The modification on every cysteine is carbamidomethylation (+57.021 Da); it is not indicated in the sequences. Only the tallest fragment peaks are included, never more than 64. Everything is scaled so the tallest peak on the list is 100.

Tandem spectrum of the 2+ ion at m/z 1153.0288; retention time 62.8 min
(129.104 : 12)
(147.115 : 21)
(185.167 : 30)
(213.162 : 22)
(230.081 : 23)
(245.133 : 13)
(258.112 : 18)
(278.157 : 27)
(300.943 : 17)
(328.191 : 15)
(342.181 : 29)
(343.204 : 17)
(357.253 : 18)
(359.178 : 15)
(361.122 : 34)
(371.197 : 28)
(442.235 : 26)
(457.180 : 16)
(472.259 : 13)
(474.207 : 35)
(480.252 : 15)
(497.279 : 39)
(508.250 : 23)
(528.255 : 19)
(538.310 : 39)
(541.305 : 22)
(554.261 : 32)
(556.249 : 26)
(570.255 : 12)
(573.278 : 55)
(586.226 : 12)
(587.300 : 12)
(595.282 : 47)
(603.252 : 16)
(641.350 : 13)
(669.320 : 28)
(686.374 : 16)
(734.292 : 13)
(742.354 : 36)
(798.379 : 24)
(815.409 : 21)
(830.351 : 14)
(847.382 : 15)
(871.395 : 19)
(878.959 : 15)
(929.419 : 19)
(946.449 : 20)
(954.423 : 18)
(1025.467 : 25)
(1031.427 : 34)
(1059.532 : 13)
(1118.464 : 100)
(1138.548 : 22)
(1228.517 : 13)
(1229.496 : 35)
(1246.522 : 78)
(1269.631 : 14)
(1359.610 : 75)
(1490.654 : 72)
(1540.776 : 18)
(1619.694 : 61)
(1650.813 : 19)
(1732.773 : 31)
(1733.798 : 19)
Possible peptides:
- LVDNMLEMLQSCEFSTEMK - very high
Precursor error: +12.3 ppm
Explained intensity: 63%
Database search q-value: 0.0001
Protein match: Glutathione biosynthesis bifunctional protein GshAB (gshAB, A0AAW9KDN7)
Protein positions: 354-372
Protein's organism: Carnobacterium maltaromaticum
Order not fixed by the main ion series: L1-V2, T16-E17
Fragment annotation: y1-H2O at 129.104; y1 at 147.115; a2 at 185.167; b2 at 213.162; internal-DN at 230.081; internal-ML at 245.133; y2 at 278.157; b3 at 328.191; internal-NML at 359.178; internal-DNM at 361.122; b4 at 442.235; internal-DNML at 474.207; y4 at 508.250; b5-NH3 at 556.249; b5 at 573.278; y5 at 595.282; y6 at 742.354; b7-NH3 at 798.379; b7 at 815.409; y7 at 871.395; b8-NH3 at 929.419; b8 at 946.449; y8 at 1031.427; b9 at 1059.532; y9 at 1118.464; y10-H2O at 1228.517; y10-NH3 at 1229.496; y10 at 1246.522; y11 at 1359.610; y12 at 1490.654; y13 at 1619.694; y14 at 1732.773

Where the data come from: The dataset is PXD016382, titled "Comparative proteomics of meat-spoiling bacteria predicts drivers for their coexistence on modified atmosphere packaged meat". The protease used was trypsin. Peptides were fragmented with HCD and the spectra were recorded on Q Exactive HF-X.